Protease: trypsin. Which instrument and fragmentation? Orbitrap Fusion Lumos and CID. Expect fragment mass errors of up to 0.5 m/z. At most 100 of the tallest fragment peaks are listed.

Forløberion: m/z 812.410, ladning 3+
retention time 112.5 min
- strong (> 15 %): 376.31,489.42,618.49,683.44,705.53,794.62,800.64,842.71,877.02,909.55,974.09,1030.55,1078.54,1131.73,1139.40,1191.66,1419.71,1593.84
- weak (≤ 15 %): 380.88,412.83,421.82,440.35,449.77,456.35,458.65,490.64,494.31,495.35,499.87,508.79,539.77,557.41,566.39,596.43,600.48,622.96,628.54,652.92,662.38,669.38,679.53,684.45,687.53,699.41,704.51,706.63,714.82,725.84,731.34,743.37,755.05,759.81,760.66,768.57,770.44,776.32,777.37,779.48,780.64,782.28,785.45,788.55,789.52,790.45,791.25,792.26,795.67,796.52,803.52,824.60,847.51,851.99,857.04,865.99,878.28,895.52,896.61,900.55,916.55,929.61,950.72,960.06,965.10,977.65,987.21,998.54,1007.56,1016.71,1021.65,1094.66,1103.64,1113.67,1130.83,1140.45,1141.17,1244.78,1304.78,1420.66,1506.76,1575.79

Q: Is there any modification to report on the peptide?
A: Yes. What should be reported: a TMT 6/10/11-plex tag on the N-terminus, carbamidomethylation on C3, carbamidomethylation on C4, carbamidomethylation on C6 and a TMT 6/10/11-plex tag on K17.

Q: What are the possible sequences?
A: (tmt)-PLC(cam)C(cam)SC(cam)ALLDSSHSELK(tmt) (99%)

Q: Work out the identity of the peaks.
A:
376.31 y1
489.42 y2
618.49 y3
705.53 y4
842.71 y5
421.82 y5²⁺
929.61 y6
1016.71 y7
508.79 y7²⁺
1131.73 y8
566.39 y8²⁺
1244.78 y9
622.96 y9²⁺
679.53 y10²⁺
440.35 b2
600.48 b3
847.51 b5
1007.56 b6
1078.54 b7
1191.66 b8
596.43 b8²⁺
1304.78 b9
652.92 b9²⁺
1419.71 b10
1506.76 b11
1593.84 b12
865.99 b13²⁺
974.09 b15²⁺
1030.55 b16²⁺
687.53 y4-H2O
824.60 y5-H2O
1113.67 y8-H2O
1575.79 b12-H2O
857.04 b13-H2O²⁺
965.10 b15-H2O²⁺
909.55 b14²⁺ or y14-H2O²⁺
706.63 y4 M+1
1420.66 b10 M+1

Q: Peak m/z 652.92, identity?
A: Ion: b9²⁺. m/z: 652.92. Corresponds to the first 9 residues (PLCCSCALL), charge 2+.

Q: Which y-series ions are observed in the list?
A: y1, y2, y3, y4, y5, y6, y7, y8, y9 and y10.

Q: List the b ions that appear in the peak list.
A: b2, b3, b5, b6, b7, b8, b9, b10, b11, b12, b13, b15 and b16.